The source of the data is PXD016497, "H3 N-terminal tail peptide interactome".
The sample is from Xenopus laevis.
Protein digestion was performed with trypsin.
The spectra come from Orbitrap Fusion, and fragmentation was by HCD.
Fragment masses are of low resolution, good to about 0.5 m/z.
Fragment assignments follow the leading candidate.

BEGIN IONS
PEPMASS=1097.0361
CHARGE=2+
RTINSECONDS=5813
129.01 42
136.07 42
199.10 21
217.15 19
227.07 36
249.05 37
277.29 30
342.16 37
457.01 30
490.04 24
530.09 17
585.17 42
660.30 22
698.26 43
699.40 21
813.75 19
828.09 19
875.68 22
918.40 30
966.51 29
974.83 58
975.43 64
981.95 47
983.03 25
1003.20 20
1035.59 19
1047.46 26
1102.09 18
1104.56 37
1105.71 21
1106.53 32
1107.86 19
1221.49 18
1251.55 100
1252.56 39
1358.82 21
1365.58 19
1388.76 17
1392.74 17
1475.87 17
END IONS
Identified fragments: 490.04: y4, 660.30: y6, 1003.20: y9, 1104.56: y10, 1251.55: y11, 975.43: y17(2+), 342.16: b3, 129.01: y1-H2O, 530.09: y5-NH3, 227.07: b2-H2O, 217.15: a2, 1105.71: y10 iso1, 1252.56: y11 iso1
Interpretation: MIPEDDQIFTDVELGTLEK
Estimated probability: 0.90
Runners-up: nothing close
Formula: C96H153N21O35S; Calculated monoisotopic mass: 2192.0559 Da; Share of listed intensity explained: 39%; Bonds covered: 7 of 18; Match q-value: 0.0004